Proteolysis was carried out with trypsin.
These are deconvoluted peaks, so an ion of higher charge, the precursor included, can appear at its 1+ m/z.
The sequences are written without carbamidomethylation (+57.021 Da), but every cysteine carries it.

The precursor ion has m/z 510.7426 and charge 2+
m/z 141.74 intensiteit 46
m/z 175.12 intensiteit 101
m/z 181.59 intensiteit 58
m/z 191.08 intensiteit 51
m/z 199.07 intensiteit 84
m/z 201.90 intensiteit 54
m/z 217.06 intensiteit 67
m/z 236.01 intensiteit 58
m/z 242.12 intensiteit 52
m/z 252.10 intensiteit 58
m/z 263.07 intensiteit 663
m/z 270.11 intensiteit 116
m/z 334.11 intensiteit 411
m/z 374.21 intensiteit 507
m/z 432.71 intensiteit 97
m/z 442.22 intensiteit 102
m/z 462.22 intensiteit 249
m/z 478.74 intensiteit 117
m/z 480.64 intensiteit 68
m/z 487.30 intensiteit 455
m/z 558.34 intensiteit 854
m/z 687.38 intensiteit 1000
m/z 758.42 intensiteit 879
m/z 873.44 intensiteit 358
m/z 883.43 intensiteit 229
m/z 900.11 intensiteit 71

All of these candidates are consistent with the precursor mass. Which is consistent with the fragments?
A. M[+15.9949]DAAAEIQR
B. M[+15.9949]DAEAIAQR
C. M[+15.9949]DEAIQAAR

B, sequence M[+15.9949]DAEAIAQR.

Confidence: 99%
Peak labels:
- y(1), 175.12
- b(2)-64, 199.07
- b(2), 263.07
- b(3)-64, 270.11
- b(3), 334.11
- y(3), 374.21
- parent-64^2+, 478.74
- y(4), 487.30
- y(5), 558.34
- y(6), 687.38
- y(7), 758.42
- y(8), 873.44